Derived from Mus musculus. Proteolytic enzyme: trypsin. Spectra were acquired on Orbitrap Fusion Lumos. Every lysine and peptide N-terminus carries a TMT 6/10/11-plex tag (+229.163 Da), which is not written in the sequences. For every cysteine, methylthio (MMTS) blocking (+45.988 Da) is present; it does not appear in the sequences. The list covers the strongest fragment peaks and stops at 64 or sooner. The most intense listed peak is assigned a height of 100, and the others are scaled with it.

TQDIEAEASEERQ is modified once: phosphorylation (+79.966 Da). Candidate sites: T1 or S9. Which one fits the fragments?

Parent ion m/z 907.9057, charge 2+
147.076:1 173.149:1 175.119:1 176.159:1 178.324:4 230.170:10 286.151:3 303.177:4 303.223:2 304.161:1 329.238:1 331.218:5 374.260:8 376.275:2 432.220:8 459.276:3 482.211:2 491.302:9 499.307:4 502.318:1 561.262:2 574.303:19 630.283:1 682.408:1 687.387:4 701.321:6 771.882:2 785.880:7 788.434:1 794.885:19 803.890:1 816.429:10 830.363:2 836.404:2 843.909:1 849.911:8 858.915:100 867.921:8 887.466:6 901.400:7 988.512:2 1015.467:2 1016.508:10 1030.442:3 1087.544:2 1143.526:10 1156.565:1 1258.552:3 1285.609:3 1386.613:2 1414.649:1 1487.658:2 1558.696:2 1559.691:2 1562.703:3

Site: S9. Peptide: TQDIEAEAS[Phospho]EERQ. For b3 at 574.303, b5 at 816.429 and b7 at 1016.508, S9 gives a match and placement on T1 gives none.

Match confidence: firm
Peaks accounted for: precursor-H3PO4²⁺ = 858.92, b3 = 574.30, intact tag = 230.17, b5 = 816.43, b7 = 1016.51, y10-H3PO4 = 1143.53, y3 = 432.22, y8-H3PO4 = 901.40, b12-H3PO4²⁺ = 785.88, b6 = 887.47, y6-H3PO4 = 701.32, b1 = 331.22, b4 = 687.39, y2 = 303.18, y9-H3PO4 = 1030.44, y2-NH3 = 286.15, y11-H3PO4 = 1258.55, b10-H3PO4 = 1285.61, b2 = 459.28, y12-H3PO4 = 1386.61, y4 = 561.26, b8 = 1087.54, a1 = 303.22, a7 = 988.51, y7-H3PO4 = 830.36, y5-H3PO4 = 630.28, b9-H3PO4 = 1156.57, b11-H3PO4 = 1414.65, a5 = 788.43, y1 = 147.08